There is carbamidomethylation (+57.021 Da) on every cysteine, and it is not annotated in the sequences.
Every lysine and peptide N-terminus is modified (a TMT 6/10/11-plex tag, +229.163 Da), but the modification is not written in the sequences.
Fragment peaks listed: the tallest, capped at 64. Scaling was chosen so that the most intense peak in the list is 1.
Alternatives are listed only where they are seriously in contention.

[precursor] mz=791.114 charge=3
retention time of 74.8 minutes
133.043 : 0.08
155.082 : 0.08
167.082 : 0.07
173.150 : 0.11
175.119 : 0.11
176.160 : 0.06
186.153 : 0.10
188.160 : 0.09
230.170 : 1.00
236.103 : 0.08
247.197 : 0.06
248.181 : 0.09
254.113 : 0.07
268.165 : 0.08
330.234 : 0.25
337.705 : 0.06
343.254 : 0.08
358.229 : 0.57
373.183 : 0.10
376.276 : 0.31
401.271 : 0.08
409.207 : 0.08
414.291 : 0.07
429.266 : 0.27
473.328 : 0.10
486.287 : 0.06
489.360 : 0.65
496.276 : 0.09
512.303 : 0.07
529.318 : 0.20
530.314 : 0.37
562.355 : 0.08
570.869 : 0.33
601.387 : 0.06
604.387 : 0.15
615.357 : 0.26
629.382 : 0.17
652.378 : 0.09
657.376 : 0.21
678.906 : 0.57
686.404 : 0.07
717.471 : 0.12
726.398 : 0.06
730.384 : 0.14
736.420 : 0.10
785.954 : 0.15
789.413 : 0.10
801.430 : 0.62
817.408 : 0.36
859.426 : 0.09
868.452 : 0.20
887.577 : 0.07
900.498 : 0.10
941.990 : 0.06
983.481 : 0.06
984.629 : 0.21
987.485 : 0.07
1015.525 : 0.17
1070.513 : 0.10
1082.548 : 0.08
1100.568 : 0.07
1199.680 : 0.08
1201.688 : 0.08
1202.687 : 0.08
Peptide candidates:
1. QATVGDVN(+0.98)TDRPGLLDLK - 0.99
Elemental formula: C97[13C]8H177N25[15N]2O34
Calculated monoisotopic mass: 2370.3160 Da
Explained intensity: 65%
Neutral mass: 2370.320 Da
Peaks accounted for: y1 376.276; y2 489.360; y3 604.387; y4 717.471; y6 887.577; y7 984.629; y8(2+) 570.869; y10(2+) 678.906; y11(2+) 736.420; y12(2+) 785.954; b1 358.229; b2 429.266; b3 530.314; b4 629.382; b5 686.404; b6 801.430; b7 900.498; b8 1015.525; b16(2+) 941.990; y8-17(2+) 562.355; b3-18 512.303; a1 330.234; a2 401.271; a4 601.387; internal PG 155.082; internal PGL 268.165; internal TDR 373.183; internal PGLLD 496.276; cleaved tag 230.170

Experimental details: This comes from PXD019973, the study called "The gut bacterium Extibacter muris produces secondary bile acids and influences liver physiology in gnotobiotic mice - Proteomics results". Sample species: Mus musculus. Recorded for this sample: material: liver. The peptides result from digestion with trypsin. Instrument: Q Exactive HF.